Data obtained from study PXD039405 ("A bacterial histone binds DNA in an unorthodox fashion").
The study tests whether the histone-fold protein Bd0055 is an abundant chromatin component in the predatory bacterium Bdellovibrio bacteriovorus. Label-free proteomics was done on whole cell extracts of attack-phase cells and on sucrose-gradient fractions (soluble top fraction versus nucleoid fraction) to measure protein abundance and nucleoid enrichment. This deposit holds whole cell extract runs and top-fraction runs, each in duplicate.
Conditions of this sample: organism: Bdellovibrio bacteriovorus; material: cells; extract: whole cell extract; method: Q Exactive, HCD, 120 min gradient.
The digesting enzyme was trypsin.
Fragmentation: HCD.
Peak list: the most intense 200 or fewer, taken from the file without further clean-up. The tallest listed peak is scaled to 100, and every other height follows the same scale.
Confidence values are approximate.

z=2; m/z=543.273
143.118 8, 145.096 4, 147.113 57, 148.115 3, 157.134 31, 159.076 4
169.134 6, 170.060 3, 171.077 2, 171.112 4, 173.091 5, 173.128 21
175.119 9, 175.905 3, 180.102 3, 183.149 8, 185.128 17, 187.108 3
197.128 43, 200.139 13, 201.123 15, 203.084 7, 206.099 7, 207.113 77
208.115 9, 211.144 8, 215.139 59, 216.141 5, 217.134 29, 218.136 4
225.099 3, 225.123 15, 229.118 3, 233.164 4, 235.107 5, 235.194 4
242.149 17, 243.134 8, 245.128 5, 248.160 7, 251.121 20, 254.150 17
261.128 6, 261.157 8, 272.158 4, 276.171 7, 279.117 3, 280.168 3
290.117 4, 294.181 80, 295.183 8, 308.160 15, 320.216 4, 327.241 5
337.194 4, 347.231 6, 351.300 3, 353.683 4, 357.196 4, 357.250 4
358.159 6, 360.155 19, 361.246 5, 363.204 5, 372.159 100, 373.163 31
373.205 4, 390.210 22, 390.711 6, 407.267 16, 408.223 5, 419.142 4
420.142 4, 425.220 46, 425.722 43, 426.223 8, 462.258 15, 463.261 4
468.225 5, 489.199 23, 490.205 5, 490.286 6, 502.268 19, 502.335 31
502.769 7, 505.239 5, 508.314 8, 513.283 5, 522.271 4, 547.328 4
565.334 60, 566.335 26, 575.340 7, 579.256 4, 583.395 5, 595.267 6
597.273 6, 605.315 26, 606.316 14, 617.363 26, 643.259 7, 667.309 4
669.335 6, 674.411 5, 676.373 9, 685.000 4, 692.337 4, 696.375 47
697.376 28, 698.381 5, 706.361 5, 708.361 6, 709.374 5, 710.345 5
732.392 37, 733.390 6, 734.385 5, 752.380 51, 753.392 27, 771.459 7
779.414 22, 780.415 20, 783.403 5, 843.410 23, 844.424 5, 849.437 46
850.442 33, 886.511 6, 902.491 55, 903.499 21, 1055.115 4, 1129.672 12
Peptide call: ELM[Oxidation]MGTIFK, probability 0.70 / ELM[Oxidation]MGTLFK, probability 0.25
Measured neutral mass: 1084.531 Da
Fragment assignments under the best match: 147.113 [y1]; 148.115 [y1 13C]; 215.139 [a2]; 216.141 [a2 13C]; 225.123 [b2-H2O]; 243.134 [b2]; 254.150 [internal GTI-H2O]; 272.158 [internal GTI]; 276.171 [y2-H2O]; 290.117 [internal MGT]; 294.181 [y2]; 295.183 [y2 13C]; 372.159 [b3-H2O]; 373.163 [b3-H2O 13C]; 407.267 [y3]; 508.314 [y4]; 547.328 [y5-H2O]; 565.334 [y5]; 566.335 [y5 13C]; 696.375 [y6]; 697.376 [y6 13C]; 698.381 [y6 13C2]; 779.414 [y7-CH4SO]; 780.415 [y7-CH4SO 13C]; 843.410 [y7]